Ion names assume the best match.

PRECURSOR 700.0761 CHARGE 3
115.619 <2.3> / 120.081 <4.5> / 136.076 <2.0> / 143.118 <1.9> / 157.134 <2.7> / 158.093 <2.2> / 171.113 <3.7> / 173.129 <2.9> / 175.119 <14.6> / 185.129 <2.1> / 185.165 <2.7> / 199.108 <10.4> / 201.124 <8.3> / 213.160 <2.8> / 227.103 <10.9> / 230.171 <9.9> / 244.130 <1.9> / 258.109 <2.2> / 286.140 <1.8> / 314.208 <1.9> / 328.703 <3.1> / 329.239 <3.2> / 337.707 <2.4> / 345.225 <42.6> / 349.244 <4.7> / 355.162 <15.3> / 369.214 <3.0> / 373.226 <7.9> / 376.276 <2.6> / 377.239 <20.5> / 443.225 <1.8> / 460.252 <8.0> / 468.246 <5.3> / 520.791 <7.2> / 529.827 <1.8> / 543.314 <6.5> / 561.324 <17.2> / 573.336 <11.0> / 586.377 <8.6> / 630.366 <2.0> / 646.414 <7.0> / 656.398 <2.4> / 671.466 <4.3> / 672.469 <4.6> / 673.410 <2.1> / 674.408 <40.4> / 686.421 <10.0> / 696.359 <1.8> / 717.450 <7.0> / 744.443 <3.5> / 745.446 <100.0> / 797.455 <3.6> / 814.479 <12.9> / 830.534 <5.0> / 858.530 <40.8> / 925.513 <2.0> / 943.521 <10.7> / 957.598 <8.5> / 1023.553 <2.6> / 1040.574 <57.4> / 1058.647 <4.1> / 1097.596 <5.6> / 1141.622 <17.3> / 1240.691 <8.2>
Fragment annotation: 175.119: y1, 345.225: y3, 460.252: y4, 573.336: y5, 686.421: y6, 814.479: y7, 943.521: y8, 1040.574: y9, 520.791: y9++, 1141.622: y10, 1240.691: y11, 377.239: b1, 561.324: b3, 674.408: b4, 745.446: b5, 858.530: b6, 957.598: b7, 1058.647: b8, 158.093: y1-NH3, 443.225: y4-NH3, 797.455: y7-NH3, 925.513: y8-H2O, 1023.553: y9-NH3, 543.314: b3-H2O, 656.398: b4-H2O, 349.244: a1, 646.414: a4, 717.450: a5, 830.534: a6, 143.118: internal GL-CO, 157.134: internal LA-CO, 171.113: internal GL, 173.129: internal SL-CO, 185.129: internal LA, 185.165: internal IV-CO, 199.108: internal TP, 201.124: internal SL, 213.160: internal IV, 227.103: internal PE, 258.109: internal EQ, 286.140: internal LDG, 314.208: internal IVT, 355.162: internal PEQ, 369.214: internal PSLA, 468.246: internal PEQL, 696.359: internal PEQLLD, 120.081: F immonium, 230.171: cleaved tag
ID: [+229.1629]-FPSLAIVTPEQLLDGLR
Est. probability: 99%
Elemental formula: C94[13C]4H161N22[15N]O27; Cleavages seen: 14 of 16; Observed mass: 2097.206 Da; Residues whose order the peaks leave open: P2-S3, G15-L16

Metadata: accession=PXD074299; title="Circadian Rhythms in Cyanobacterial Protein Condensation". Organism(s): Synechococcus elongatus PCC 7942 = FACHB-805. Cleaved with trypsin. MS/MS on Orbitrap Fusion Lumos, fragmentation by HCD.